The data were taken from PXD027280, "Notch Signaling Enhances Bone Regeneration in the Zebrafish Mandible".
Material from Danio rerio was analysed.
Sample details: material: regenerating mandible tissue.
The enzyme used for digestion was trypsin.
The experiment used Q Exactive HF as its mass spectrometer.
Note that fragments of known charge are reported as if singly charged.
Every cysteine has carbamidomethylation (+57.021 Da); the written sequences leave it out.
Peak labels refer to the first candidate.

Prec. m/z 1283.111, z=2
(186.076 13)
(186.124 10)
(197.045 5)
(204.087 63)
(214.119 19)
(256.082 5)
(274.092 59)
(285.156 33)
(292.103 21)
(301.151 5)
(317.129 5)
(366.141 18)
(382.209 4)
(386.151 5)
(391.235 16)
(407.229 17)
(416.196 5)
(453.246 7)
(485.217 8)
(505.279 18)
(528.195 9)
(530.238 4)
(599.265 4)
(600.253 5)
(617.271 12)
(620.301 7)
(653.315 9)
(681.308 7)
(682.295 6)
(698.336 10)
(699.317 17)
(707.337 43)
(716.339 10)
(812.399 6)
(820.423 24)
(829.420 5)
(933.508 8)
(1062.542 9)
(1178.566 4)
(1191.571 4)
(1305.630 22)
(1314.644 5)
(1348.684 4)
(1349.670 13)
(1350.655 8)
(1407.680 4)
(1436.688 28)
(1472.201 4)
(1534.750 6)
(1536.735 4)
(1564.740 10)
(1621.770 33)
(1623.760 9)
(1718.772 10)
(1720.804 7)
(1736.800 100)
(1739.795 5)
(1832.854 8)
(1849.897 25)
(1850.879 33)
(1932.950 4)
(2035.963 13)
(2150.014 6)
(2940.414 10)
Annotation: 1736.800 is y16+, 707.337 is y6+, 1621.770 is y15+, 285.156 is b3+, 1436.688 is y13+, 1849.897 is y17+, 820.423 is y7+, 214.119 is b2+, 505.279 is y4+, 699.317 is b7-NH3+, 391.235 is y3+, 2035.963 is y19+, 1349.670 is y12+, 617.271 is b6+, 716.339 is b7+, 186.124 is a2+, 698.336 is b7-H2O+, 1718.772 is y16-H2O+, 1564.740 is y14+, 1062.542 is y9+, 1832.854 is y17-NH3+, 933.508 is y8+, 620.301 is y5+, 812.399 is b8-NH3+, 2150.014 is y20+, 600.253 is b6-NH3+, 416.196 is b4+, 829.420 is b8+, 317.129 is int. AMN, 301.151 is int. NSV, 599.265 is b6-H2O+, 1191.571 is y10+, 530.238 is b5+
Likeliest peptide: NVAMNSVIN(deam)GQSGTEEIISDNPFK
Chance of being right: 0.99
Also possible: none close
Molecular formula: C108H173N29O41S | Intensity explained: 58% | Cleavages seen: 19 of 23 | Taxon: Danio rerio | Measured neutral mass: 2564.207 Da | Stretches of unproven order: N1-V2, G13-T14, P22-K24